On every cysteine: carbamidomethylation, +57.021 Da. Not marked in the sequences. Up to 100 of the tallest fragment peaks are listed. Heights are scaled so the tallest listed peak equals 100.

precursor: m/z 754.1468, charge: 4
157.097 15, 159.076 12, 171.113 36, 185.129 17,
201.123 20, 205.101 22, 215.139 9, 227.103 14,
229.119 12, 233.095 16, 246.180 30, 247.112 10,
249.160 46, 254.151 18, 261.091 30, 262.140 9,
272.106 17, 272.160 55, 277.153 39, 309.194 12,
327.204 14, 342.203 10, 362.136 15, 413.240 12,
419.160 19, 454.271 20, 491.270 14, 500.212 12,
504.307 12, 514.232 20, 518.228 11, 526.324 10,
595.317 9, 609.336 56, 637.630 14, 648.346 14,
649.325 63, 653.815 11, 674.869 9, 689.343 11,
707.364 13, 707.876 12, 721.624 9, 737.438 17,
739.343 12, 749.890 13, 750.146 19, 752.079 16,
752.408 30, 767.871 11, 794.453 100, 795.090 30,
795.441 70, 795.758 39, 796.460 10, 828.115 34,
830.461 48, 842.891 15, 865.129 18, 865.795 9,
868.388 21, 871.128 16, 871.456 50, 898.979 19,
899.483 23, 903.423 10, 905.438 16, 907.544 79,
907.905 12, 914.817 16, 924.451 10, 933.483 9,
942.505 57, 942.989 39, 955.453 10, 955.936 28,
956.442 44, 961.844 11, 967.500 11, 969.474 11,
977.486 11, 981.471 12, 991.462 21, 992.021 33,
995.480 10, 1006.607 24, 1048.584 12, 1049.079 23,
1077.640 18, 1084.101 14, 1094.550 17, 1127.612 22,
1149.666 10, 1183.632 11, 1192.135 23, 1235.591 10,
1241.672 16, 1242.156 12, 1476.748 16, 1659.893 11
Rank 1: IGTMEVESALVSHPDVAEAAVIGKPHEVK (high)
Modifications: none
Precursor error: -0.3 ppm
Share of listed intensity explained: 54%
Bonds covered: 20 of 28
Protein: Acetyl-coenzyme A synthetase c-terminal (acs', O67871)
Position in protein: 31-59
Organism: Aquifex aeolicus
What each peak is: y2 = 246.18, y5 = 609.34, y6 = 737.44, y7 = 794.45, y8 = 907.54, y8²⁺ = 454.27, y9 = 1006.61, y10 = 1077.64, y16 = 1659.89, y16²⁺ = 830.46, y17²⁺ = 898.98, y18²⁺ = 942.51, y19²⁺ = 992.02, y20²⁺ = 1048.58, y21²⁺ = 1084.10, y22²⁺ = 1127.61, y22³⁺ = 752.08, y23²⁺ = 1192.14, y23³⁺ = 795.09, y24²⁺ = 1241.67, y24³⁺ = 828.12, y25³⁺ = 871.13, y26³⁺ = 914.82, y28³⁺ = 967.50, b2 = 171.11, b3 = 272.16, y18-H2O²⁺ = 933.48, y23-NH3²⁺ = 1183.63, b3-H2O = 254.15, b5-H2O = 514.23, b18-H2O²⁺ = 924.45, b20-H2O²⁺ = 995.48, prec-NH3⁴⁺ = 749.89, int. GT = 159.08, int. AL = 185.13, int. EV-CO = 201.12, int. TM-CO = 205.10, int. EV = 229.12, int. TM = 233.10, int. ME = 261.09, int. TME = 362.14, int. GTME = 419.16, prec-NH3⁴⁺+i = 750.15, y22³⁺+i = 752.41, y17²⁺+i = 899.48, y20²⁺+i = 1049.08

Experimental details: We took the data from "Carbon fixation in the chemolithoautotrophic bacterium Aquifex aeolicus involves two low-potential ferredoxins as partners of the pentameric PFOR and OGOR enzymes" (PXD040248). Species: Aquifex aeolicus. Experimental condition: strain: VF5; material: cells; medium: SME mineral medium with thiosulfate under H2/CO2; time: late exponential phase; extract: total protein extract (5% SDS), S-Trap digestion. The protease used was trypsin. Acquisition: HCD on Q Exactive.